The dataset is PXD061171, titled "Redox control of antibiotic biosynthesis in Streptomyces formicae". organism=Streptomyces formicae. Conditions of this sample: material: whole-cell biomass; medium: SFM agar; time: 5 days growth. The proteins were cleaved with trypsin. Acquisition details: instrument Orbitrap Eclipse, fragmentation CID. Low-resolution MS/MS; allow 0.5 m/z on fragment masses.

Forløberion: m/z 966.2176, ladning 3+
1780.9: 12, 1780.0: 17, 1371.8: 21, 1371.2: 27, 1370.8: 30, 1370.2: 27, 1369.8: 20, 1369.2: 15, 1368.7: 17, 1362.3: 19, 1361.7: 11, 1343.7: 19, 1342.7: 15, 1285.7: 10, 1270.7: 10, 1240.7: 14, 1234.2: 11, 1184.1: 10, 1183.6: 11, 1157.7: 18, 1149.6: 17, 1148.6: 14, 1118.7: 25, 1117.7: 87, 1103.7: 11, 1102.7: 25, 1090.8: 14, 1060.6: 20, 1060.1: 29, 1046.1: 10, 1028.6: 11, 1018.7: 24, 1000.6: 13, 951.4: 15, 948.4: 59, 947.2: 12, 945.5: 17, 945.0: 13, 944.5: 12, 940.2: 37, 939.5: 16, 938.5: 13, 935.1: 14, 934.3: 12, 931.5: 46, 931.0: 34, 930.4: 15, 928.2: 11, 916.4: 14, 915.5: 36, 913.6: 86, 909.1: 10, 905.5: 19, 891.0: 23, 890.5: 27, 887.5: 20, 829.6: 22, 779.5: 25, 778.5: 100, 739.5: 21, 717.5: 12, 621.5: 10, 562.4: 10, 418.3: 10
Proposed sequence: [+304.2071]-LLGETSIVPAVNQIELHPHLQQR
Confidence: confident, 99%
Next best: none close
Mods: a TMTpro tag on the N-terminus; Mass error: +1.9 ppm; Bond coverage: 14 of 22; Organism: Streptomyces formicae; Observed mass: 2895.631 Da
Identified fragments:
778.5  y6
915.5  y7
1028.6  y8
1157.7  y9
1270.7  y10
1780.0  y15
890.5  y15(2+)
940.2  y16(2+)
1090.8  y19(2+)
1183.6  y21(2+)
418.3  b1
717.5  b4
905.5  b6
1018.7  b7
1117.7  b8
1285.7  b10
935.1  b15(2+)
1060.1  b17(2+)
1234.2  b20(2+)
1361.7  b22(2+)
931.0  y16-H2O(2+)
887.5  b6-H2O
1000.6  b7-H2O
779.5  y6 isotope
916.4  y7 isotope
1118.7  b8 isotope
1780.9  y15 isotope